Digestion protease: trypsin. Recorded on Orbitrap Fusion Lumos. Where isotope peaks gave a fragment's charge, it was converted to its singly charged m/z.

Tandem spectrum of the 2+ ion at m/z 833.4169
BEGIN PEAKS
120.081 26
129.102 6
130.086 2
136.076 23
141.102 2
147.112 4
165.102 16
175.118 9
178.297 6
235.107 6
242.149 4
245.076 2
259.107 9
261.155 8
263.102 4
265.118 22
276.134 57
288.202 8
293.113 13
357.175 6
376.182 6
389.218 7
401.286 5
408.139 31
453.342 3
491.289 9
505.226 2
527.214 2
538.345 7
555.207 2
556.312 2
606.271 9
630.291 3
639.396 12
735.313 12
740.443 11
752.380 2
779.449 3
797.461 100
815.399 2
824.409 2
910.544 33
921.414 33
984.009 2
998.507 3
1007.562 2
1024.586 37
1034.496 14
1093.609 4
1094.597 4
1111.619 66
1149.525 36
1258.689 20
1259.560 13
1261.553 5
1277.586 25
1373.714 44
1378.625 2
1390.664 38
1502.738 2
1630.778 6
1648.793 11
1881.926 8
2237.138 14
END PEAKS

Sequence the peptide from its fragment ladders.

In neutral form, the 2+ precursor at m/z 833.4169 has a mass of 1664.819 Da.

Start at 19.018 (water plus a proton) and follow the y series from the C-terminus:
y1 175.118: +156.100 = R
y2 288.202: +113.084 = L/I
y3 401.286: +113.084 = L/I
y4 538.345: +137.059 = H
y5 639.396: +101.051 = T
y6 740.443: +101.047 = T
y7 797.461: +57.018 = G
y8 910.544: +113.083 = L/I
y9 1024.586: +114.042 = N
y10 1111.619: +87.033 = S
y11 1258.689: +147.070 = F
y12 1373.714: +115.025 = D
From the final y ion to the whole peptide (MH+): 292.11 = perhaps E + Y (order unknown)

The b ions, taken from the N-terminus, build up from a proton (1.007):
b2 293.113: +292.106 = perhaps E + Y (order unknown)
b3 408.139: +115.026 = D
b4 555.207: +147.068 = F
b 1378.625: +823.418 = unidentified residues
From the final b ion to the full peptide (MH+, water subtracted): 269.19 = perhaps L/I + R (order unknown)

Together the steps give [292.106 Da]DFSNLGTTHLLR, with each open stretch written as its mass. Read L as L or I.

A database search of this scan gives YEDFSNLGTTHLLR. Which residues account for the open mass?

The gap of 292.106 is YE, calculated 292.106.
The whole peptide comes to 1664.816 Da, against 1664.819 measured.

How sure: almost certain
Peak annotations:
ion	m/z
y1	175.118
y2	288.202
y3	401.286
y4	538.345
y5	639.396
y6	740.443
y7	797.461
y8	910.544
y9	1024.586
y10	1111.619
y10(2+)	556.312
y11	1258.689
y12	1373.714
b2	293.113
b3	408.139
b4	555.207
b12	1378.625
y7-H2O	779.449
y9-NH3	1007.562
y10-H2O	1093.609
y10-NH3	1094.597
a2	265.118
a4	527.214
precursor-H2O(2+)	824.409
int. FS	235.107
int. ED	245.076
int. DF	263.102
imm(F)	120.081
imm(Y)	136.076